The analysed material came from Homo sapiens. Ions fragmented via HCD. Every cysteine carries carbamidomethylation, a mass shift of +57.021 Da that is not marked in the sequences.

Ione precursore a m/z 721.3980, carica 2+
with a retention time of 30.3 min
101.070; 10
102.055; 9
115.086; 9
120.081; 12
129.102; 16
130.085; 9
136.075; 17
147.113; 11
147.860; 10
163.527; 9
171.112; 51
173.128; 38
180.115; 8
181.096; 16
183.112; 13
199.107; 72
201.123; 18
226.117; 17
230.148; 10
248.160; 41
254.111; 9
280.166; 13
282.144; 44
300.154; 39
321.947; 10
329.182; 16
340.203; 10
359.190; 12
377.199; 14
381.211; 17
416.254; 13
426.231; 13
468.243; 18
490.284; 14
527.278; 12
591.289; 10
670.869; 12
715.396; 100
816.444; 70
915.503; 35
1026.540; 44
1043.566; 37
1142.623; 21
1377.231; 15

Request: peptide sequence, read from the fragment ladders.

The precursor at m/z 721.3980, charge 2+, has a neutral mass of 1440.781 Da.

The y-ion series, read from the C-terminus, with a start of 19.018 (water plus a proton):
y1 147.113: +128.095 = K
y2 248.160: +101.047 = T
y3 377.199: +129.039 = E
y4 490.284: +113.085 = L/I
y6 715.396: +225.112 = a gap consistent with P + Q
y7 816.444: +101.048 = T
y8 915.503: +99.059 = V
y9 1043.566: +128.063 = Q
y10 1142.623: +99.057 = V
Going from the last y ion to the whole peptide (MH+): 299.17 = a gap consistent with L/I + W

In the b series, reading runs from the N-terminus and begins at a proton (1.007):
b2 199.107: +198.100 = a gap consistent with P + T
b3 300.154: +101.047 = T
b5 527.278: +227.124 = a gap consistent with A + R, or L/I + N, or Q + V

These steps get as far as [198.100 Da]TVQVT[225.112 Da]LETK, leaving the gaps open. L is written for L/I.

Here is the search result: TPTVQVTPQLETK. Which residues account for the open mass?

198.100: TP, 198.100 by calculation
225.112: PQ, 225.111 by calculation
Total: 1440.782 Da calculated, 1440.781 Da from the precursor.

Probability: 0.99
Identified fragments: 101.070 -> Imm-Q | 102.055 -> Imm-E | 129.102 -> y1-H2O | 130.085 -> y1-NH3 | 147.113 -> y1 | 171.112 -> a2 | 173.128 -> internal TV-CO | 181.096 -> b2-H2O | 183.112 -> internal TV-H2O | 199.107 -> b2 | 201.123 -> internal TV | 226.117 -> internal PQ | 230.148 -> y2-H2O | 248.160 -> y2 | 282.144 -> b3-H2O | 300.154 -> b3 | 329.182 -> internal TVQ | 359.190 -> y3-H2O | 377.199 -> y3 | 381.211 -> b4-H2O | 426.231 -> internal PTVQ | 468.243 -> internal PQLE | 490.284 -> y4 | 527.278 -> b5 | 670.869 -> y12^2 | 715.396 -> y6 | 816.444 -> y7 | 915.503 -> y8 | 1026.540 -> y9-NH3 | 1043.566 -> y9 | 1142.623 -> y10